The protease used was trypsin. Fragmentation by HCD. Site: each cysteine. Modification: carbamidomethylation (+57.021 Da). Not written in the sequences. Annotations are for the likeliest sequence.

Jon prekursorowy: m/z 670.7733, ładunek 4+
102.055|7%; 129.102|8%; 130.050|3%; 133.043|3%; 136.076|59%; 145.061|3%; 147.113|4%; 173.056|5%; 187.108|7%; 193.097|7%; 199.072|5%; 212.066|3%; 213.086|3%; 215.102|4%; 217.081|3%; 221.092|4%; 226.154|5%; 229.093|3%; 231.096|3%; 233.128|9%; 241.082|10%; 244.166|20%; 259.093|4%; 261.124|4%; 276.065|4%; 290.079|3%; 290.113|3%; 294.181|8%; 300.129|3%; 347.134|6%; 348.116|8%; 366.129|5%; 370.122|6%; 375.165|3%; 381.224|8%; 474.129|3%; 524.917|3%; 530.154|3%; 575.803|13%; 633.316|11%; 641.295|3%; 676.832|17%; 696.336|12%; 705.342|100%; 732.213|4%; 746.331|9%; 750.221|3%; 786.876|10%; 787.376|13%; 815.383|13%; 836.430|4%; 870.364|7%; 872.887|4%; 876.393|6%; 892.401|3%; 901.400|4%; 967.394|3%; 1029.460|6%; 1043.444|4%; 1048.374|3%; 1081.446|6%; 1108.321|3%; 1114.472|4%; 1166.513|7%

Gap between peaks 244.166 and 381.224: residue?
Difference 137.058, in line with histidine (H) (residue mass 137.059).

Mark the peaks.
147.113 → y1 +K
244.166 → y2 +P
381.224 → y3 +H
836.430 → y7
575.803 → y10++ +SNI
633.316 → y11++ +D
676.832 → y12++ +S
705.342 → y13++ +G
786.876 → y14++ +Y
524.917 → y14+++
815.383 → y15++ +G
872.887 → y16++ +D
901.400 → y17++ +G
259.093 → b2 +EE
750.221 → b6
1108.321 → b10
129.102 → y1-H2O
226.154 → y2-H2O
696.336 → y13-H2O++
892.401 → y17-H2O++
241.082 → b2-H2O
370.122 → b3-H2O
530.154 → b4-H2O
732.213 → b6-H2O
102.055 → a1
231.096 → a2
145.061 → int GS
173.056 → int GD
193.097 → int GY-CO
199.072 → int SE-H2O
217.081 → int SE
221.092 → int GY
276.065 → int CD
290.079 → int EC
133.043 → imm. C(cam)
136.076 → imm. Y
787.376 → y14++ isotope

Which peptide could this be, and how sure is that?
* EEECDSEGDGYGSDSNIPRSDHPK, 99%